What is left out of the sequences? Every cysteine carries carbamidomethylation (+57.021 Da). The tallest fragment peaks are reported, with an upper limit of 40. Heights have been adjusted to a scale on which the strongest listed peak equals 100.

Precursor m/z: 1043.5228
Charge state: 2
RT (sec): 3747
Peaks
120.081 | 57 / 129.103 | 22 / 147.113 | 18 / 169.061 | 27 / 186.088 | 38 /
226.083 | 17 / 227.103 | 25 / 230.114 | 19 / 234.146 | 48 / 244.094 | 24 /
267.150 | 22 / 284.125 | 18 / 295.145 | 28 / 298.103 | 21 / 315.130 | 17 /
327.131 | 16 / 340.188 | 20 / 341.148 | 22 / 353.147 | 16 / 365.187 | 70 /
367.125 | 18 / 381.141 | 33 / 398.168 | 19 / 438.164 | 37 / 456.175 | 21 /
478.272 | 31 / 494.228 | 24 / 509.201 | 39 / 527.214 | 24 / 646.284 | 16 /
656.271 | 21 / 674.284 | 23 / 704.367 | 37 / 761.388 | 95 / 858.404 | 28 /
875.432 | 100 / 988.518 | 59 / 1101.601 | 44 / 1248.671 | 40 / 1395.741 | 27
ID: ANETGAFFFLINGPEIMSK, probability 99%
PTMs: none
Chemical formula: C96H144N22O28S
Precursor mass error: +3.3 ppm
Cleavages seen: 13 of 18
Organism: Homo sapiens
Order not shown by the fragments: A1-N2, T4-F7, P14-E15
Peak annotations: Imm-F at 120.081; y1-H2O at 129.103; y1 at 147.113; b2-NH3 at 169.061; b2 at 186.088; int(NE-H2O) at 226.083; int(PE) at 227.103; int(TGA) at 230.114; y2 at 234.146; int(NE) at 244.094; int(FF-CO) at 267.150; int(GPE) at 284.125; int(FF) at 295.145; b3-NH3 at 298.103; b3 at 315.130; int(PEI) at 340.188; y3 at 365.187; b4-H2O at 398.168; b5-NH3 at 456.175; y4 at 478.272; b6-NH3 at 527.214; b7-NH3 at 674.284; y6 at 704.367; y7 at 761.388; y8-NH3 at 858.404; y8 at 875.432; y9 at 988.518; y10 at 1101.601; y11 at 1248.671; y12 at 1395.741

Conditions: The analysed material came from Homo sapiens. For these spectra the fragmentation method was HCD.